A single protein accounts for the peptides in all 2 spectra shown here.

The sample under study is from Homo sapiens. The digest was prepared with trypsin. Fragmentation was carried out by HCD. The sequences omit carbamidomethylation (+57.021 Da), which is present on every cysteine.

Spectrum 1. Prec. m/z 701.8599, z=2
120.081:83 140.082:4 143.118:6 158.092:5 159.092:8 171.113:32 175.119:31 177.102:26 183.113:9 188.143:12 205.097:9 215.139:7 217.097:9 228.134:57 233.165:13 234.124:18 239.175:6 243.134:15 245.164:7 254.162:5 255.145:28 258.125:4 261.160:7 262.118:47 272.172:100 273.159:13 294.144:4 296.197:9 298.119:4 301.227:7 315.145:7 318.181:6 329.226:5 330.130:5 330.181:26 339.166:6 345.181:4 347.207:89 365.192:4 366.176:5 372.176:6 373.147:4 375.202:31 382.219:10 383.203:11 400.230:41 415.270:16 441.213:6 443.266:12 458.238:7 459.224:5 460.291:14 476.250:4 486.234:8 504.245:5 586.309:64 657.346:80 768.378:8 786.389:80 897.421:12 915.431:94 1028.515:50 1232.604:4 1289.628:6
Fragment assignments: 175.119 y1, 272.172 y2, 400.230 y3, 586.309 y4, 657.346 y5, 786.389 y6, 915.431 y7, 1028.515 y8, 1232.604 y10, 1289.628 y11, 171.113 b2, 228.134 b3, 375.202 b4, 158.092 y1-NH3, 254.162 y2-H2O, 255.145 y2-NH3, 382.219 y3-H2O, 383.203 y3-NH3, 768.378 y6-H2O, 897.421 y7-H2O, 143.118 a2, 347.207 a4, 177.102 GF-CO internal, 205.097 GF internal, 215.139 LE-CO internal, 233.165 FL-CO internal, 243.134 LE internal, 258.125 AW internal, 261.160 FL internal, 262.118 GGF internal, 315.145 WQ internal, 318.181 GFL internal, 330.130 EEA internal, 372.176 LEE internal, 120.081 imm F, 159.092 imm W
Call: LGGFLEEAWQPR
Confidence in the match: very strong

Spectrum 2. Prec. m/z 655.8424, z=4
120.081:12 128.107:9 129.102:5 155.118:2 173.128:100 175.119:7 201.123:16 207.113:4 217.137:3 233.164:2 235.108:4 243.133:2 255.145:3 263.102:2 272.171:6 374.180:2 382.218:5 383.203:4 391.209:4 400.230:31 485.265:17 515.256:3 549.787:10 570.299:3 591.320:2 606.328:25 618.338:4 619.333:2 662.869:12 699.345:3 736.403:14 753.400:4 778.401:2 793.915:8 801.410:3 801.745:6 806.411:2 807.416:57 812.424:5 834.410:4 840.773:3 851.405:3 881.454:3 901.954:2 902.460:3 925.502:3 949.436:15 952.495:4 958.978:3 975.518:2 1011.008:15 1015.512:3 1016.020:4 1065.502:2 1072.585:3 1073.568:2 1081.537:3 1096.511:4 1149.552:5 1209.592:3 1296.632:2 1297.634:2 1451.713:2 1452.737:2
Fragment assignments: 175.119 y1, 272.171 y2, 400.230 y3, 515.256 y4, 485.265 y8²⁺, 549.787 y9²⁺, 606.328 y10²⁺, 662.869 y11²⁺, 736.403 y12²⁺, 793.915 y13²⁺, 901.954 y15²⁺, 958.978 y16²⁺, 1015.512 y17²⁺, 778.401 y19³⁺, 807.416 y20³⁺, 201.123 b2, 591.320 b5, 1149.552 b10, 1296.632 b11, 255.145 y2-NH3, 382.218 y3-H2O, 383.203 y3-NH3, 753.400 y6-NH3, 881.454 y7-NH3, 952.495 y8-NH3, 1081.537 y9-NH3, 173.128 a2, 207.113 SF-CO internal, 235.108 SF internal, 243.133 LE internal, 263.102 DF internal, 391.209 SFR internal, 120.081 imm F, 902.460 y15²⁺ iso1, 1016.020 y17²⁺ iso1, 1297.634 b11 iso1
Call: TVSFRINSEDFLLEAQVRDQPR
Confidence in the match: very strong

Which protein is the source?
Transmembrane protease serine 5 (TMPRSS5, Q9H3S3).

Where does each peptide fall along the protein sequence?
TVSFRINSEDFLLEAQVRDQPR (109-130), LGGFLEEAWQPR (182-193).

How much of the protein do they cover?
Of 457 residues, they cover 34 (7%).